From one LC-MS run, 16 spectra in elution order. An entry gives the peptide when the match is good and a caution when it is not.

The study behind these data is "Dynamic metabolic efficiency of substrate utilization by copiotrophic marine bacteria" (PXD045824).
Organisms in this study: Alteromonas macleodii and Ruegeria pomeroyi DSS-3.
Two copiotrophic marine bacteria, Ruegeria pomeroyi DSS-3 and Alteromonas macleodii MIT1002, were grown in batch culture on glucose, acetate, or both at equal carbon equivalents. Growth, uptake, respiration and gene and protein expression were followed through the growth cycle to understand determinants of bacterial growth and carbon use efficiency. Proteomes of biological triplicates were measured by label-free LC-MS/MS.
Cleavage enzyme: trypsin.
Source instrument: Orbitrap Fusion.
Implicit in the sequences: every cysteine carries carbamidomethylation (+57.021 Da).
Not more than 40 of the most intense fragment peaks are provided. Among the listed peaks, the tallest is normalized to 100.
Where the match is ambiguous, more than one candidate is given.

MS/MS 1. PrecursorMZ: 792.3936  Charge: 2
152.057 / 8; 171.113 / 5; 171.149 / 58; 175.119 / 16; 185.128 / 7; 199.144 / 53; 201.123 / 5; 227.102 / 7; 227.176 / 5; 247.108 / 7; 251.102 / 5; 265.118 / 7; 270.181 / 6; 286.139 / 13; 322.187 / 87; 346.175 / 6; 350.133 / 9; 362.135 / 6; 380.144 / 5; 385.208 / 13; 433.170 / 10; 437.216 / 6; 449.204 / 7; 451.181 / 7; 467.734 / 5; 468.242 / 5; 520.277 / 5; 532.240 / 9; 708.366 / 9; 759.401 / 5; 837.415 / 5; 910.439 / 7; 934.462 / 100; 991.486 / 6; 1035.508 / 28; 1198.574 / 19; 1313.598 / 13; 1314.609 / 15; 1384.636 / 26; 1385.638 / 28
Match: VVADYTPETAVDFR selected as M+1
Confidence: probable
Modified residues: none
Chemical formula: C71H107N17O24
Calculated mass: 1581.7675 Da
Residues whose order the peaks leave open: T9-V11
Annotation: 171.113 int VA; 171.149 a(2); 175.119 y(1); 199.144 b(2); 227.102 int PE; 247.108 int YT-H2O; 265.118 int YT; 270.181 b(3); 286.139 int VAD; 322.187 y(2); 350.133 int ADY; 362.135 int DYT-H2O; 380.144 int DYT; 385.208 b(4); 437.216 y(3); 449.204 int VADY; 451.181 int ADYT; 467.734 y(8)^2; 708.366 y(6); 837.415 y(7); 934.462 y(8); 1035.508 y(9); 1198.574 y(10); 1313.598 y(11); 1314.609 y(11)+i; 1384.636 y(12); 1385.638 y(12)+i

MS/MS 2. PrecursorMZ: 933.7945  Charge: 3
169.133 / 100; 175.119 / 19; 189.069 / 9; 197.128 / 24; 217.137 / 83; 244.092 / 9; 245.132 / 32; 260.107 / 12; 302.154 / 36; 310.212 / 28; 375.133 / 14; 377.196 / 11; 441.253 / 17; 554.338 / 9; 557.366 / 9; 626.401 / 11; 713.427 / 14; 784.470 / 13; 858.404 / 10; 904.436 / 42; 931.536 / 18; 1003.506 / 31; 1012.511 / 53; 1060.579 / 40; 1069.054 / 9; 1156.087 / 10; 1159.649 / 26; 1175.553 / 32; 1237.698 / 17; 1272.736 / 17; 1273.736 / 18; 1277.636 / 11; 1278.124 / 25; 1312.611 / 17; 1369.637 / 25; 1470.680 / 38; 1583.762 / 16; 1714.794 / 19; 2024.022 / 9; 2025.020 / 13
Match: none found
Several fragments fit a peptide of similar m/z: LMGADSSLPVIMITGHGDVPMAVEAMR, charge 3, m/z 933.46; its peaks: 175.119 y(1); 245.132 b(2); 302.154 b(3); 377.196 y(3); 904.436 y(8); 1003.506 y(9); 1175.553 y(11); 1312.611 y(12); 1369.637 y(13); 1470.680 y(14); 1583.762 y(15); 2024.022 y(19)

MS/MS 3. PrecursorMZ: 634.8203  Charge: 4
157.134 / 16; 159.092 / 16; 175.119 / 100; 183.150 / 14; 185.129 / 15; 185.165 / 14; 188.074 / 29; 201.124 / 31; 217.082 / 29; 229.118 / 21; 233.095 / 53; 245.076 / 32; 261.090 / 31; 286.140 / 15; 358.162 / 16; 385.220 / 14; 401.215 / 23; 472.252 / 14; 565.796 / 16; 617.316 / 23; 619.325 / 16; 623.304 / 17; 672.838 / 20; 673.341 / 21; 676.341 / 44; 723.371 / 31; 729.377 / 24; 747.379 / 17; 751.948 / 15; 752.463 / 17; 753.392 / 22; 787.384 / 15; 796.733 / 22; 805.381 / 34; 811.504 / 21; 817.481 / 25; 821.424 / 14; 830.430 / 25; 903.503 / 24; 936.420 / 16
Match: unidentified
Several fragments fit a peptide of similar m/z: LSEPPLVCAMEGFAPER, charge 3, m/z 634.97; its peaks: 175.119 y(1); 201.124 b(2); 401.215 y(3); 472.252 y(4); 676.341 y(6); 805.381 y(7); 936.420 y(8)

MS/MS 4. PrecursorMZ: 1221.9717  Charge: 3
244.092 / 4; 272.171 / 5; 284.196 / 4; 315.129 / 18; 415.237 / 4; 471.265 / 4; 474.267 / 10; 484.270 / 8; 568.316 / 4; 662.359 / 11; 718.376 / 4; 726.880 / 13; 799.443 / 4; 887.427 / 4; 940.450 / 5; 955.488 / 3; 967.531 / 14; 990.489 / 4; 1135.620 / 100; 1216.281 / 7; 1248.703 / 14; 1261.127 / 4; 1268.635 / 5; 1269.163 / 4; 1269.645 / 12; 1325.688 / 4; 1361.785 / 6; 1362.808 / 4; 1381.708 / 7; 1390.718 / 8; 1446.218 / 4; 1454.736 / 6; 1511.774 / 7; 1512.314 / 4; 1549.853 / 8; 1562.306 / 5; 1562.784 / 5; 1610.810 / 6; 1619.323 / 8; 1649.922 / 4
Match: no peptide assigned

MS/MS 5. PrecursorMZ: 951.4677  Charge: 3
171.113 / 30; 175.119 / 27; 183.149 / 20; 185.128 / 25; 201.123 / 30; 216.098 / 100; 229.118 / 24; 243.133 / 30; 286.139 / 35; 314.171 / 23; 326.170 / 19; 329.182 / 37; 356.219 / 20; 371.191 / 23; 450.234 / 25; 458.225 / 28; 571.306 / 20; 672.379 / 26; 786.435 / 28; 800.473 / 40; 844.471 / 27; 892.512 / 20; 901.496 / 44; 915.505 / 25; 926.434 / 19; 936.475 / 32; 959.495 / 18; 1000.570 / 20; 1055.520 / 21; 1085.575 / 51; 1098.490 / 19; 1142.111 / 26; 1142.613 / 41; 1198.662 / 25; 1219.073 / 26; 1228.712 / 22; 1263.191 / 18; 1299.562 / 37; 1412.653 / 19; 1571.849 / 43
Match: not identified
Several fragments fit a peptide of similar m/z: SQLELIEQELVSQQSLLDKGLAQAGR, charge 3, m/z 951.85; its peaks: 175.119 y(1); 216.098 b(2); 329.182 b(3); 458.225 b(4); 571.306 b(5); 672.379 y(7); 800.473 y(8); 915.505 y(9); 1571.849 y(15)

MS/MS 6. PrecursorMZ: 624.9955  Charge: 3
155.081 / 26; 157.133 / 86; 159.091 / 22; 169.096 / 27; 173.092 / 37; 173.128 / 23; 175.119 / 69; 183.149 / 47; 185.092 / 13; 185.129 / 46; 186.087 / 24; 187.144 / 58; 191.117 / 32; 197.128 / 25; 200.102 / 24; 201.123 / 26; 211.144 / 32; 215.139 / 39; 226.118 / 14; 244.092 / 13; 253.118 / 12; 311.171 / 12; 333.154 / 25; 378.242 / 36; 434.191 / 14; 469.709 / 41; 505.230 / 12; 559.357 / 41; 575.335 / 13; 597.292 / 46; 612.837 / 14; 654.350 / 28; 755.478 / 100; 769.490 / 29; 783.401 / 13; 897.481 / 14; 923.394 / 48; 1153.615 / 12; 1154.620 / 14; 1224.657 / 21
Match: no peptide assigned

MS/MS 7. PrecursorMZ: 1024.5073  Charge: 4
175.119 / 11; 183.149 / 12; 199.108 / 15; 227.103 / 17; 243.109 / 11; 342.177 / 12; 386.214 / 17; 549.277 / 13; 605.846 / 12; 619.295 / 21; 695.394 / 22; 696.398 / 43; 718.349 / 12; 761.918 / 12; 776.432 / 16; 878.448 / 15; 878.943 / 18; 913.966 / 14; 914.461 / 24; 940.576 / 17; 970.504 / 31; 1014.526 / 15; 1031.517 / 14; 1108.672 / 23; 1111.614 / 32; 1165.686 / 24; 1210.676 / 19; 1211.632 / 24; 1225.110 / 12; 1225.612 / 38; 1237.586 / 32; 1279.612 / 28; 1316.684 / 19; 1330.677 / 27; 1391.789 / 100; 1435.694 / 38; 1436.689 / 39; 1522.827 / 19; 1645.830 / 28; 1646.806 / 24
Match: no peptide assigned
Several fragments fit a peptide of similar m/z: SIRDYAPLDVARPWDAISSYTAPLPTPESFEVYPNR, charge 4, m/z 1024.26; its peaks: 175.119 y(1); 386.214 y(3); 549.277 y(4); 1031.517 b(9); 1237.586 y(10); 1435.694 y(12); 1645.830 y(14)

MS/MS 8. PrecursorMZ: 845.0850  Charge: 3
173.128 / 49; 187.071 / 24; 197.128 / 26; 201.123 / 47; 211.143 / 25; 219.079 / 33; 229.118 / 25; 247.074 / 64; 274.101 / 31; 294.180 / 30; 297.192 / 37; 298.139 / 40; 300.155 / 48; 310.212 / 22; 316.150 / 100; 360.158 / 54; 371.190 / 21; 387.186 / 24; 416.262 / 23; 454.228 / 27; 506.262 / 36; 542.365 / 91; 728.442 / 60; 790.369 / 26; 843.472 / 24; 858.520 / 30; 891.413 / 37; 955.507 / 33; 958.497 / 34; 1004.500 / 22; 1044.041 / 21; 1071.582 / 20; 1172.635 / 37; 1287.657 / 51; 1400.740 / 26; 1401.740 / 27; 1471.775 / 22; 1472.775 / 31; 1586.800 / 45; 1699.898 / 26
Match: no reliable match
Several fragments fit a peptide of similar m/z: ISDMSGELLDALDTLDDWPAKVK, charge 3, m/z 844.75; its peaks: 201.123 b(2); 316.150 b(3); 542.365 y(5); 728.442 y(6); 843.472 y(7); 958.497 y(8); 1071.582 y(9); 1172.635 y(10); 1287.657 y(11); 1400.740 y(12); 1471.775 y(13); 1586.800 y(14); 1699.898 y(15)

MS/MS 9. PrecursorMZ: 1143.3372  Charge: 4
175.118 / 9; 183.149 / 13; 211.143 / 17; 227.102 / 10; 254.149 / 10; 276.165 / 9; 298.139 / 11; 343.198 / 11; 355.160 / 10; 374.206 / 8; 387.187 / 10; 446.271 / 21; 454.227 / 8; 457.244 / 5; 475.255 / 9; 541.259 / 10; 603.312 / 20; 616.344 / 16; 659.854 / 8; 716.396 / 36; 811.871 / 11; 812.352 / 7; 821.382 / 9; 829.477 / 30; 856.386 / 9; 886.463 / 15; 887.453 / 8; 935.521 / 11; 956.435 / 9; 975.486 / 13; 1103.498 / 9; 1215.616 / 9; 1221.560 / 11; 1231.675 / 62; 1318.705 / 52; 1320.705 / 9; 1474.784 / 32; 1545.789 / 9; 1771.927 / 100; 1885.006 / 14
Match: no peptide assigned

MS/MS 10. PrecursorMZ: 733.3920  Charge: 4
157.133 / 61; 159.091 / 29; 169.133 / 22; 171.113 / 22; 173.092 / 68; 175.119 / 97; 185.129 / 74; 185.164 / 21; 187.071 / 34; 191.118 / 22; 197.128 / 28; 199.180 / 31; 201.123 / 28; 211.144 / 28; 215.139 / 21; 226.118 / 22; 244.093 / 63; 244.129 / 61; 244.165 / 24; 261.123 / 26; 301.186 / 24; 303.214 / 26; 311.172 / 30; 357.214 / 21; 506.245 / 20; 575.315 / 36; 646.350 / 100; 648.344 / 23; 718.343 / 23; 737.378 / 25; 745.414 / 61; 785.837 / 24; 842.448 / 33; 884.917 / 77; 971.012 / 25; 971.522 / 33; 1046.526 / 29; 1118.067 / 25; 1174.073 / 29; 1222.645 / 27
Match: no peptide assigned

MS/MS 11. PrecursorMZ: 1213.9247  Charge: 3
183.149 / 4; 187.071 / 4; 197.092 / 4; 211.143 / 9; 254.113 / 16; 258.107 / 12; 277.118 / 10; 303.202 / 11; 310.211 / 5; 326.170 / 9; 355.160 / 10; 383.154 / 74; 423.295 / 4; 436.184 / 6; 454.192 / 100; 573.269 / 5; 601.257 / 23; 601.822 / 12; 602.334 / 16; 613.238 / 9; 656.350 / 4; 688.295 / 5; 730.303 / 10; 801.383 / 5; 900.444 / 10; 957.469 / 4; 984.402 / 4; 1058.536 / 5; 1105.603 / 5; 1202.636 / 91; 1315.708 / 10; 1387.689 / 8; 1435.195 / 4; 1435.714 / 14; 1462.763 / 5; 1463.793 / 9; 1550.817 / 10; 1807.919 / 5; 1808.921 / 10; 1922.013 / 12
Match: no peptide assigned

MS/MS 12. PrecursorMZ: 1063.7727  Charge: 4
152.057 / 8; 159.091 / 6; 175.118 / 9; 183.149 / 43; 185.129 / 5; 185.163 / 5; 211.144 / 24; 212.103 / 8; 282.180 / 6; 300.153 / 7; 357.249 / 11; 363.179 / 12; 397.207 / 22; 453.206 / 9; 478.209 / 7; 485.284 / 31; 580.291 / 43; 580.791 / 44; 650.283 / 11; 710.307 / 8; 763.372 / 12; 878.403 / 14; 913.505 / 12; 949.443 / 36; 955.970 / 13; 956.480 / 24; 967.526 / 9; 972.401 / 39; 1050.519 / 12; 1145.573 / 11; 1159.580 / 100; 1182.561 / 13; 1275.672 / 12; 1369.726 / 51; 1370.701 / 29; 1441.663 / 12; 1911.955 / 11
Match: no confident match

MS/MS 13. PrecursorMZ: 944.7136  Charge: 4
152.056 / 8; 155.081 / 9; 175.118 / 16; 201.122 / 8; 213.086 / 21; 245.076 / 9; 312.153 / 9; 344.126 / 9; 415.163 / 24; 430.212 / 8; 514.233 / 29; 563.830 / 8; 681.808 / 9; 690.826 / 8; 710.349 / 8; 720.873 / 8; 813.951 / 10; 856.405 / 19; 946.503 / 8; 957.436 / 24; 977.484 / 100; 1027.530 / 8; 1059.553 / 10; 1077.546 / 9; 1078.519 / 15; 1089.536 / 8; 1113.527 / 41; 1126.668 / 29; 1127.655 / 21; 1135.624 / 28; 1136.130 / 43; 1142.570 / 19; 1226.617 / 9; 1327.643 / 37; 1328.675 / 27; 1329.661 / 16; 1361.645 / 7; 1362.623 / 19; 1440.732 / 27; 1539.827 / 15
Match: unidentified

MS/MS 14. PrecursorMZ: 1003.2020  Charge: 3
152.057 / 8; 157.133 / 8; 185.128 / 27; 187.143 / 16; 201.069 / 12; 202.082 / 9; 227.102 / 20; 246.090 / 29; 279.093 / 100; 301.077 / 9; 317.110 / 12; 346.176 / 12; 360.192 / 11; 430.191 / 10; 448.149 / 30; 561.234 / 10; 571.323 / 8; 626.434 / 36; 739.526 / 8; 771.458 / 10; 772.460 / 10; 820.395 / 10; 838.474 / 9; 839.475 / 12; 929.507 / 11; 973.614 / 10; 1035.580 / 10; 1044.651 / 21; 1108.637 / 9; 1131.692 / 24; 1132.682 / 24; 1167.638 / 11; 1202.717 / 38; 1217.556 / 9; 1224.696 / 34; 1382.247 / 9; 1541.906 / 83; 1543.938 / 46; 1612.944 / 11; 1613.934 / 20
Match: MNSDILYTIVDEAPELASASFLPIIRK selected as M+1
Confidence: probable
Modified residues: none
Chemical formula: C136H220N32O42S
Calculated mass: 3005.5784 Da
Residues whose order the peaks leave open: M1-N2, S3-D4, L6-E12, P14-L16, S20-F21, P23-K27
Annotation: 246.090 b(2); 317.110 int NSD; 430.191 int NSDI; 448.149 b(4); 561.234 b(5); 626.434 y(5); 739.526 y(6); 771.458 y(14)^2; 973.614 y(8); 1044.651 y(9); 1131.692 y(10); 1202.717 y(11); 1541.906 y(14); 1612.944 y(15); 1613.934 y(15)+i

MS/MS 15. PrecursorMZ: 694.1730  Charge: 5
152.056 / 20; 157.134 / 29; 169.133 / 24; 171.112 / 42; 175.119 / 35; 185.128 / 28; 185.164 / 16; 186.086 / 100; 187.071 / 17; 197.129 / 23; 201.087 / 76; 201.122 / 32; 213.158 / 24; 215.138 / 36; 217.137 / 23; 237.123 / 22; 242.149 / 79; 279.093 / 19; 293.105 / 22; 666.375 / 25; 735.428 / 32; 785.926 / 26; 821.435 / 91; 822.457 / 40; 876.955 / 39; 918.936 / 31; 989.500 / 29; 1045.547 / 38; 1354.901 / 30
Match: no confident match

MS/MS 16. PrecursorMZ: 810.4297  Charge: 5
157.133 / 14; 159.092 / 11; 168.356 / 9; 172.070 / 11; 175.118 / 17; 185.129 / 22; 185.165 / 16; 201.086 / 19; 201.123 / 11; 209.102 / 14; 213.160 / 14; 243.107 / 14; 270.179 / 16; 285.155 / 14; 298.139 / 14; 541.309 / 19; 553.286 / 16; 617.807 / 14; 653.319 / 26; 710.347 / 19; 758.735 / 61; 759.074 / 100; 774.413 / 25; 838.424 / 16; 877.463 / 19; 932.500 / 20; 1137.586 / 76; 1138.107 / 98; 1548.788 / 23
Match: none found